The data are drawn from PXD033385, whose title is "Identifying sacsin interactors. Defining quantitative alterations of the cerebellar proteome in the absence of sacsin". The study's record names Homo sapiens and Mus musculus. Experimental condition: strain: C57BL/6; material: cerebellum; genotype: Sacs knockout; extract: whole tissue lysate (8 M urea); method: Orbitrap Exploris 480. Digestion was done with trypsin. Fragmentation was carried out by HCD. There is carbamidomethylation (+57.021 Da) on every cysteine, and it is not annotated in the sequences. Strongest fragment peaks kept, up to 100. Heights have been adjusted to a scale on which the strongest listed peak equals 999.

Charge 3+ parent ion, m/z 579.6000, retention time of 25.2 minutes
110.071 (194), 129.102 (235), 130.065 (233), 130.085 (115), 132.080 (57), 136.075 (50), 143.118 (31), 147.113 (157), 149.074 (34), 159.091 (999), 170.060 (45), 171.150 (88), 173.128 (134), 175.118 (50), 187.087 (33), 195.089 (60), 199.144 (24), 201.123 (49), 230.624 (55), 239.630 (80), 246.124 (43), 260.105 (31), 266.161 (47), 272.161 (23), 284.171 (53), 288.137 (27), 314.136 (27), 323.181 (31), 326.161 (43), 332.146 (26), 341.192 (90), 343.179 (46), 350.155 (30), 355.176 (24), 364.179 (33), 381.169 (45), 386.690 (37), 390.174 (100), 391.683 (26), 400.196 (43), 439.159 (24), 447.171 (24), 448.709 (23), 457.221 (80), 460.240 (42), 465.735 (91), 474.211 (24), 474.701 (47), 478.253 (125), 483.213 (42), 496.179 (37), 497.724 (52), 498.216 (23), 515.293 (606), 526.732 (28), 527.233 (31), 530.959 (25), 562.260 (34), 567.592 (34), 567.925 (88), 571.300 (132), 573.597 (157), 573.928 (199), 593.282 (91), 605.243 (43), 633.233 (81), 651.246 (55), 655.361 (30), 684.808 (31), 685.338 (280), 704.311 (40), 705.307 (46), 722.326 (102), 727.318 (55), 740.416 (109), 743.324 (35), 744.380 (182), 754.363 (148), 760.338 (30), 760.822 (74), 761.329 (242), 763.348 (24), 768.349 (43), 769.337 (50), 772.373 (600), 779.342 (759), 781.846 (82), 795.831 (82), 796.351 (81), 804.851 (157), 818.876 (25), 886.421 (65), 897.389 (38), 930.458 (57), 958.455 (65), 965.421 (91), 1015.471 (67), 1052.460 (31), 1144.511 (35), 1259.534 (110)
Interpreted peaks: 147.11: y1 | 284.17: y2 | 341.19: y3 | 478.25: y4 | 239.63: y4^2 | 593.28: y5 | 722.33: y6 | 779.34: y7 | 390.17: y7^2 | 965.42: y8 | 483.21: y8^2 | 1052.46: y9 | 526.73: y9^2 | 571.30: b4 | 685.34: b5 | 343.18: b5^2 | 772.37: b6 | 386.69: b6^2 | 958.46: b7 | 1015.47: b8 | 1144.51: b9 | 1259.53: b10 | 727.32: b12^2 | 795.83: b13^2 | 129.10: y1-18 | 130.09: y1-17 | 266.16: y2-18 | 323.18: y3-18 | 460.24: y4-18 | 288.14: y5-18^2 | 704.31: y6-18 | 705.31: y6-17 | 761.33: y7-18 | 381.17: y7-18^2 | 474.21: y8-18^2 | 474.70: y8-17^2 | 326.16: b2-17 | 754.36: b6-18 | 744.38: a6 | 930.46: a7 | 573.60: precursor-18^3 | 573.93: precursor-17^3 | 195.09: int HG | 332.15: int HGH | 439.16: int GEDH | 447.17: int DHGH | 110.07: Imm-H | 159.09: Imm-W | 527.23: y9^2 M+1
Sequences that fit:
- WRVENSWGEDHGHK 99%
PTMs: none; Elemental formula: C76H105N25O23; Calculated monoisotopic mass: 1735.7815 Da; Precursor mass error: -1.9 ppm; Intensity explained: 66%; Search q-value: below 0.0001; Order taken from the database: W1-E4